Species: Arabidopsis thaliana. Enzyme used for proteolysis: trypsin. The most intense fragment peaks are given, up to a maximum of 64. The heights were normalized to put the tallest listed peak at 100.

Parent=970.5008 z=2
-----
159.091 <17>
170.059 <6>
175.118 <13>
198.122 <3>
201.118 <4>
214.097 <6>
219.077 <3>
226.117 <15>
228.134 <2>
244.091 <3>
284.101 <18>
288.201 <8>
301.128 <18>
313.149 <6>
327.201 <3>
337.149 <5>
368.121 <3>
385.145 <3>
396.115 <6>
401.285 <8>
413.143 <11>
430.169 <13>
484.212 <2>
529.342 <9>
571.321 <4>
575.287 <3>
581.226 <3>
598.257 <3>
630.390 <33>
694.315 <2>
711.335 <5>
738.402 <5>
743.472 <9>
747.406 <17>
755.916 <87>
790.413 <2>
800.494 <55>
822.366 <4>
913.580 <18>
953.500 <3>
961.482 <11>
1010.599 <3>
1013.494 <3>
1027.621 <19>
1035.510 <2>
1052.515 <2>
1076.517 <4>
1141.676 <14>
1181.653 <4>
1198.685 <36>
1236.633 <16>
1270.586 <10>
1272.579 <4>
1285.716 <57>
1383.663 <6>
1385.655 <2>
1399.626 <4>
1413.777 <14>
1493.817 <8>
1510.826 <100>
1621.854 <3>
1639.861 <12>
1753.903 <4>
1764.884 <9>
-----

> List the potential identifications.
WNEPQSGNNLGITQLLR, probability 99%

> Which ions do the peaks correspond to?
[(175.12, "y1"), (288.20, "y2"), (401.29, "y3"), (529.34, "y4"), (630.39, "y5"), (743.47, "y6"), (800.49, "y7"), (913.58, "y8"), (1027.62, "y9"), (1198.69, "y11"), (1285.72, "y12"), (1413.78, "y13"), (1510.83, "y14"), (755.92, "y14^2"), (1639.86, "y15"), (1753.90, "y16"), (301.13, "b2"), (430.17, "b3"), (1010.60, "y9-NH3"), (1181.65, "y11-NH3"), (747.41, "y14-NH3^2"), (1621.85, "y15-H2O"), (284.10, "b2-NH3"), (413.14, "b3-NH3"), (198.12, "PQ-CO internal"), (226.12, "PQ internal"), (228.13, "NL internal"), (244.09, "NE internal"), (313.15, "PQS internal"), (484.21, "PQSGN internal"), (598.26, "PQSGNN internal"), (159.09, "imm. W")]

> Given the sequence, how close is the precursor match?
The deviation from the calculated m/z of 970.5029 is -2.1 ppm.

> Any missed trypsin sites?
No missed cleavages.

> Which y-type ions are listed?
y1, y2, y3, y4, y5, y6, y7, y8, y9, y11, y12, y13, y14, y15 and y16.